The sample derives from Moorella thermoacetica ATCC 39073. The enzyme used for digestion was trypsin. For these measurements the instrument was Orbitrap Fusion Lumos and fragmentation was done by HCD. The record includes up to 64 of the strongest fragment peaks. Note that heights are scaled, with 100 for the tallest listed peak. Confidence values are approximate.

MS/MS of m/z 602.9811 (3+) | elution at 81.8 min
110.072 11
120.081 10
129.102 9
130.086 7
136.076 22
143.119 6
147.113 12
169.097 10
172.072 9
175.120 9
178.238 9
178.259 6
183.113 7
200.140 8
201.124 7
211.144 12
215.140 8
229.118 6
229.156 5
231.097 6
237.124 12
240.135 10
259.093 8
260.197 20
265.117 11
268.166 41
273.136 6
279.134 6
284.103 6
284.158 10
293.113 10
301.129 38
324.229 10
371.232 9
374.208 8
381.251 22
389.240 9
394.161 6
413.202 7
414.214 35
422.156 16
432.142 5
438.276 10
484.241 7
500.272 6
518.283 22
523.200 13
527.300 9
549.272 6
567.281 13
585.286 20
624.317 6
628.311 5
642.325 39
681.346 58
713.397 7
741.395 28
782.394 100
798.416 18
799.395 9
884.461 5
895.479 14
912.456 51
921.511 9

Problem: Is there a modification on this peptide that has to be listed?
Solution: None to report.

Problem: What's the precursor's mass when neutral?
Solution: 1805.921 Da, the result of (m/z minus 1.00728) times 3.

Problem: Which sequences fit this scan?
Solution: YHLIDVGNITYEELK (99%)

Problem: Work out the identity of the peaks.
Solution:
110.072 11 imm. H
120.081 10 ?
129.102 9 y1-H2O
130.086 7 y1-NH3
136.076 22 imm. Y
143.119 6 ?
147.113 12 y1
169.097 10 ?
172.072 9 int(GN)
175.120 9 ?
178.238 9 ?
178.259 6 ?
183.113 7 ?
200.140 8 ?
201.124 7 int(ID-CO)
211.144 12 ?
215.140 8 int(IT)
229.118 6 int(ID)
229.156 5 ?
231.097 6 int(EE-CO)
237.124 12 int(TY-CO)
240.135 10 ?
259.093 8 int(EE)
260.197 20 y2
265.117 11 int(TY)
268.166 41 ?
273.136 6 a2
279.134 6 ?
284.103 6 ?
284.158 10 ?
293.113 10 int(YE)
301.129 38 b2
324.229 10 ?
371.232 9 y3-H2O
374.208 8 ?
381.251 22 ?
389.240 9 y3
394.161 6 int(TYE)
413.202 7 ?
414.214 35 b3
422.156 16 int(YEE)
432.142 5 ?
438.276 10 ?
484.241 7 ?
500.272 6 y4-H2O
518.283 22 y4
523.200 13 int(TYEE)
527.300 9 b4
549.272 6 ?
567.281 13 ?
585.286 20 ?
624.317 6 b5-H2O
628.311 5 ?
642.325 39 b5
681.346 58 y5
713.397 7 a6
741.395 28 b6
782.394 100 y6
798.416 18 b7
799.395 9 ?
884.461 5 a8
895.479 14 y7
912.456 51 b8
921.511 9 ?

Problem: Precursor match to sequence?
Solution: The m/z calculates to 602.9806, so the error is +0.8 ppm.